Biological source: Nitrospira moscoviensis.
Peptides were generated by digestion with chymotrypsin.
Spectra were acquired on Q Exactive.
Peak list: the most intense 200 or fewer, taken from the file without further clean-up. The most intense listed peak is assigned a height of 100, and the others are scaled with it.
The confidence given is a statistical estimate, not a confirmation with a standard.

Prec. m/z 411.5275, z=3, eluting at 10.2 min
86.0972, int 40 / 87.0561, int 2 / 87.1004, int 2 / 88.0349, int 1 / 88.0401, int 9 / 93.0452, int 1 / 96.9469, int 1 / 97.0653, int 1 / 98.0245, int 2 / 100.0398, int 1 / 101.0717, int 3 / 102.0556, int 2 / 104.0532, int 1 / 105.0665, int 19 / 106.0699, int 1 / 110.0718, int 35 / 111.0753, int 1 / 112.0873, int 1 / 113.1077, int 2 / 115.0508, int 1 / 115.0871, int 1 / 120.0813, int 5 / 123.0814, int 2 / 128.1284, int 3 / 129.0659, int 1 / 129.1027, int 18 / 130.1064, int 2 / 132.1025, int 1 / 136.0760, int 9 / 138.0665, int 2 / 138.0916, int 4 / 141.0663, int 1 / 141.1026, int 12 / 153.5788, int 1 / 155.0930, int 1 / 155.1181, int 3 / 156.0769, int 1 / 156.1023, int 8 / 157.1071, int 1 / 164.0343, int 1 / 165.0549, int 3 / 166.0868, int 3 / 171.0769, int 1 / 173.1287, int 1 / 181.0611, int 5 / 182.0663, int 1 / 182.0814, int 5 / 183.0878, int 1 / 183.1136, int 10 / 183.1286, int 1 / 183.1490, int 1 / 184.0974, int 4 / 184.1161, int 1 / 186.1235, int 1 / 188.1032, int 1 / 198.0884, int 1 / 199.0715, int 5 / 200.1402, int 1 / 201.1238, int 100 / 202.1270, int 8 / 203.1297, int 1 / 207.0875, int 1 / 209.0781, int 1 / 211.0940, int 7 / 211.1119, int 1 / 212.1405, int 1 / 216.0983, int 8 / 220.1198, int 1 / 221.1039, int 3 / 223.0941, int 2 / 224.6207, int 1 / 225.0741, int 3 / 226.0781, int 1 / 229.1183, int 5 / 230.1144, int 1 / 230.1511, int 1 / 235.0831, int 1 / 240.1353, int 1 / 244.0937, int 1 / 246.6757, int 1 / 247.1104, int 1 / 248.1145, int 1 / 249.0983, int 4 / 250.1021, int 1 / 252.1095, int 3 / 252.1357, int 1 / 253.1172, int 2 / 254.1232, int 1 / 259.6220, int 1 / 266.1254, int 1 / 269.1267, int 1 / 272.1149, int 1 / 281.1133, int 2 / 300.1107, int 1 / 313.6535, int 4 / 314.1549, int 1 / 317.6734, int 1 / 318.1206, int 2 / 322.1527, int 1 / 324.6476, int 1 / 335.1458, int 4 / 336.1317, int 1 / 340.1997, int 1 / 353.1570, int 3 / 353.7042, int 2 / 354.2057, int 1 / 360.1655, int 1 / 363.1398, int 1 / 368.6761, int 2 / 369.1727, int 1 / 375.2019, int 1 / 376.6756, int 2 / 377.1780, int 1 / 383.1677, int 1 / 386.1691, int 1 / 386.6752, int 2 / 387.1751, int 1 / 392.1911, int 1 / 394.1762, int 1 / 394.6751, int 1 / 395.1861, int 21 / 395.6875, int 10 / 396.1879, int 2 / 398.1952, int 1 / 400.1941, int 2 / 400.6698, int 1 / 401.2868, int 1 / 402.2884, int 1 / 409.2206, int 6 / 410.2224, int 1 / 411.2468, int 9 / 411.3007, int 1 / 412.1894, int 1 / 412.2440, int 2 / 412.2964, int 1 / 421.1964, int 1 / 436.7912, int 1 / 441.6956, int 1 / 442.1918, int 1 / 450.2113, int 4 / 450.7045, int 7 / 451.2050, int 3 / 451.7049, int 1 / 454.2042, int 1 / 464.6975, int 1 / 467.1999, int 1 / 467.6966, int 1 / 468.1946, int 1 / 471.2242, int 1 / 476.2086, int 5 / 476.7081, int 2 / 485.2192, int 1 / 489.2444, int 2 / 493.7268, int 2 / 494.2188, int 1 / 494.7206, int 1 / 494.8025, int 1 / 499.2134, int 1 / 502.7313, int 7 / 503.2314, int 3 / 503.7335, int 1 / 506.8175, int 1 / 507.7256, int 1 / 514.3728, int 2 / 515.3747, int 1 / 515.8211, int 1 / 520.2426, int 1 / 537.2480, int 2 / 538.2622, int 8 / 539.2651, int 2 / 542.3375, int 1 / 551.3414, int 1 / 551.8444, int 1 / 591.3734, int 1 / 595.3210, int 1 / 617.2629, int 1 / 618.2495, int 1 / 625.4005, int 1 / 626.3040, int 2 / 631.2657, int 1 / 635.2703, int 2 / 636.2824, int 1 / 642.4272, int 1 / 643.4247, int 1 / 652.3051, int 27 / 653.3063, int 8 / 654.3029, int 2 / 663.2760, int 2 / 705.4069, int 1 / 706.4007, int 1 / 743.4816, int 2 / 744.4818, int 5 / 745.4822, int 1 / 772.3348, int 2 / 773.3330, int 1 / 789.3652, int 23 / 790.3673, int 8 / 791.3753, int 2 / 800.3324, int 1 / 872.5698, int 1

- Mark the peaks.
  182.08: y1 +Y | 253.12: y2 +A | 409.22: y3 +R | 538.26: y4 +E | 652.31: y5 +N | 789.37: y6 +H | 395.19: y6++ | 502.73: y8++ +SQ | 229.12: b2 +DL | 392.19: y3-NH3 | 772.33: y6-NH3 | 386.68: y6-NH3++ | 450.21: y7-H2O++ | 450.70: y7-NH3++ | 493.73: y8-H2O++ | 494.22: y8-NH3++ | 88.04: a1 | 201.12: a2 | 188.10: int SQ-CO | 198.09: int SQ-H2O | 216.10: int SQ | 244.09: int NE | 252.11: int HN | 266.13: int QH | 335.15: int SQH-H2O | 353.16: int SQH | 400.19: int NER | 467.20: int SQHN | 86.10: imm(L/I) | 87.06: imm(N) | 101.07: imm(Q) | 102.06: imm(E) | 110.07: imm(H) | 112.09: imm(R-NH3) | 136.08: imm(Y) | 87.10: imm(L/I) 13C | 111.08: imm(H) 13C | 202.13: a2 13C | 203.13: a2 13C2 | 254.12: y2 13C | 387.18: y6-NH3++ 13C | 395.69: y6++ 13C | 396.19: y6++ 13C2 | 410.22: y3 13C | 451.21: y7-NH3++ 13C | 451.70: y7-NH3++ 13C2 | 494.72: y8-NH3++ 13C | 503.23: y8++ 13C | 503.73: y8++ 13C2 | 539.27: y4 13C | 653.31: y5 13C | 773.33: y6-NH3 13C | 790.37: y6 13C | 791.38: y6 13C2

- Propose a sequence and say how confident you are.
  DLSQHNERAY (secure)
Likely also present: KAGTKTQIRII, charge 3, m/z 410.26; its peaks: 132.10: y1 | 200.14: b2 | 401.29: y3 | 514.37: y4 | 642.43: y5 | 743.48: y6